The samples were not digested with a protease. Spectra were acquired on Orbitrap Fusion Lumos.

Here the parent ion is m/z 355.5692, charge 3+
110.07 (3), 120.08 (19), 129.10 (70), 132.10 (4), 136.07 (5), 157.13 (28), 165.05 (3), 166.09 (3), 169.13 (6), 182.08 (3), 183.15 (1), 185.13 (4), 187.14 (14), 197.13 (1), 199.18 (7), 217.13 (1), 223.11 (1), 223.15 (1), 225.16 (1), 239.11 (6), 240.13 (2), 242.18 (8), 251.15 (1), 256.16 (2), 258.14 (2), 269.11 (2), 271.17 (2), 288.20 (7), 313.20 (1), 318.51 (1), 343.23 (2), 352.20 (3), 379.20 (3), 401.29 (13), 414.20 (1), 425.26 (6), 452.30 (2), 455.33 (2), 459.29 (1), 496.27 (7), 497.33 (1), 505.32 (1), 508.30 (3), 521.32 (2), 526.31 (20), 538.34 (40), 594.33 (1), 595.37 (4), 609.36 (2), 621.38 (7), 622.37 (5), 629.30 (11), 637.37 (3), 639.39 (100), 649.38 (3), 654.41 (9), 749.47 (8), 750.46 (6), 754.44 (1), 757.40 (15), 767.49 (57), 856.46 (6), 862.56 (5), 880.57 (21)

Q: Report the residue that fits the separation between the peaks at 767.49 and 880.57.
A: That is a gap of 113.08, so it matches leucine or isoleucine (L/I) (residue mass 113.08).

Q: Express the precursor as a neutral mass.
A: The value is 1063.686 Da, the product of (m/z − 1.00728) and 3.

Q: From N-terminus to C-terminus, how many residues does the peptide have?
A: Number of residues: 9.

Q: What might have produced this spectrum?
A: ALLKTHIRL
Conf.: firm, 99%

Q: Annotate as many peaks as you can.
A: {"110.07": "Imm-H", "132.10": "y1", "157.13": "a2", "185.13": "b2", "223.15": "internal-HI-CO", "239.11": "internal-TH", "242.18": "internal-LK", "251.15": "internal-HI", "271.17": "y2-NH3", "288.20": "y2", "343.23": "internal-LKT", "352.20": "internal-THI", "401.29": "y3", "497.33": "y8^2", "508.30": "internal-THIR", "521.32": "y4-NH3", "538.34": "y4", "621.38": "y5-H2O", "622.37": "y5-NH3", "639.39": "y5", "749.47": "y6-H2O", "750.46": "y6-NH3", "767.49": "y6", "862.56": "y7-H2O", "880.57": "y7"}

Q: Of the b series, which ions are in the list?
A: b2.